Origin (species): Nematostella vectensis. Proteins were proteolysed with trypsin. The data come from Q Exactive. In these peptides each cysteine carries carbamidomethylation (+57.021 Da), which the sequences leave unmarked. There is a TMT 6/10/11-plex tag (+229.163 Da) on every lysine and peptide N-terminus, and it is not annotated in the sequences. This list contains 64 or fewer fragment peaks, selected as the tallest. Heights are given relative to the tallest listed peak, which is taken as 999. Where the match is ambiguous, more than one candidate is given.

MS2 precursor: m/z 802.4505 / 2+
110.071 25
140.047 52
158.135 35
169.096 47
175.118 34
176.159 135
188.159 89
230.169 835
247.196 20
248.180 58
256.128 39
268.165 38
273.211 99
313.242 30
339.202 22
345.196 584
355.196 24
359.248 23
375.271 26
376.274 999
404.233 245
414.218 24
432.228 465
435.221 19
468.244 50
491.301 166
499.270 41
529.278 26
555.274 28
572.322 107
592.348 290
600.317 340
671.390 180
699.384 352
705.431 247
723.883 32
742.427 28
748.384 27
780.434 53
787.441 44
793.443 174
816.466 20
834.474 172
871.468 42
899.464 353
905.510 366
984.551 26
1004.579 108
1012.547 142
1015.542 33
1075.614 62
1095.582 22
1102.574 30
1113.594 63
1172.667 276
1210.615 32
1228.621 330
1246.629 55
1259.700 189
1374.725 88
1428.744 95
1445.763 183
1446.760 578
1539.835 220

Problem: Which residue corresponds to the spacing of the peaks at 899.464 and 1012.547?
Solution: The gap comes to 113.083. The residue that fits is leucine or isoleucine (L/I), residue mass 113.084.

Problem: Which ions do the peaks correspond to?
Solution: 376.274 is y1, 491.301 is y2, 592.348 is y3, 705.431 is y4, 834.474 is y5, 905.510 is y6, 1004.579 is y7, 1075.614 is y8, 1172.667 is y9, 1259.700 is y10, 345.196 is b1, 432.228 is b2, 529.278 is b3, 600.317 is b4, 699.384 is b5, 899.464 is b7, 1012.547 is b8, 1113.594 is b9, 1228.621 is b10, 359.248 is y1-NH3, 816.466 is y5-H2O, 414.218 is b2-H2O, 1095.582 is b9-H2O, 1210.615 is b10-H2O, 404.233 is a2, 572.322 is a4, 671.390 is a5, 871.468 is a7, 984.551 is a8, 793.443 is precursor-H2O^2, 169.096 is int PA, 256.128 is int SPA, 268.165 is int PAV, 339.202 is int PAVA, 355.196 is int SPAV, 468.244 is int PAVAE, 230.169 is tag ion

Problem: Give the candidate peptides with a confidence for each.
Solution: DSPAVAEITDK
How sure: 99%